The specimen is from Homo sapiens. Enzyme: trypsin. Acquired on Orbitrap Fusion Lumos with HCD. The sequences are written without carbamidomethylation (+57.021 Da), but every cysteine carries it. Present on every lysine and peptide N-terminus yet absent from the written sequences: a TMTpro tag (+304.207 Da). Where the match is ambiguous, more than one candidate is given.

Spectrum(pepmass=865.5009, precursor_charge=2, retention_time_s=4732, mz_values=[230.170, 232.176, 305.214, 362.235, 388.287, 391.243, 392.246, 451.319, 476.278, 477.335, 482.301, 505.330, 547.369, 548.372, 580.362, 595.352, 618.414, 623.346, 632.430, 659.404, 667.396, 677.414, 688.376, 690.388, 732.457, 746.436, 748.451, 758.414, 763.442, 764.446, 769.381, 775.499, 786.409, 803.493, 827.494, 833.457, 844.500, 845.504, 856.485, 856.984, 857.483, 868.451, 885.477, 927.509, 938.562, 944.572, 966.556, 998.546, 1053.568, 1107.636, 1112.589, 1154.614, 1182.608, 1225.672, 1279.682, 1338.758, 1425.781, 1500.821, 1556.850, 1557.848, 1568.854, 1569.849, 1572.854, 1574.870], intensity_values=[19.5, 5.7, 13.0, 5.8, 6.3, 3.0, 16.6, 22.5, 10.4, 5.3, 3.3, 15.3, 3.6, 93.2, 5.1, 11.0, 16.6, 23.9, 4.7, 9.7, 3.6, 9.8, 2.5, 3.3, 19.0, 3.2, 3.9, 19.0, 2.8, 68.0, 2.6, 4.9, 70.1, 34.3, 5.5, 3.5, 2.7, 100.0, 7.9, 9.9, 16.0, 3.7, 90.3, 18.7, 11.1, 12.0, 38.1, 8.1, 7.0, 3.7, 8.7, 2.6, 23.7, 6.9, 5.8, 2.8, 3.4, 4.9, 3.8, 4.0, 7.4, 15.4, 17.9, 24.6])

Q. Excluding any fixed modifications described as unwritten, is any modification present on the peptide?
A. No, nothing to report.

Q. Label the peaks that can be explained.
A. 451.319: y1 +K; 580.362: y2 +E; 667.396: y3 +S; 764.446: y4 +P; 927.509: y5 +Y; 998.546: y6 +A; 1112.589: y7 +N; 1225.672: y8 +L; 1338.758: y9 +I; 392.246: b1 +S; 505.330: b2 +I; 618.414: b3 +L; 732.457: b4 +N; 803.493: b5 +A; 966.556: b6 +Y; 1279.682: b9 +PSE; 746.436: y4-H2O; 477.335: a2; 775.499: a5; 938.562: a6; 856.984: parent-NH3^2; 305.214: tag ion; 857.483: parent-NH3^2 M+1

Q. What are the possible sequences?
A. SILNAYPSEK
Match probability: 99%
Lower-ranked matches: n/a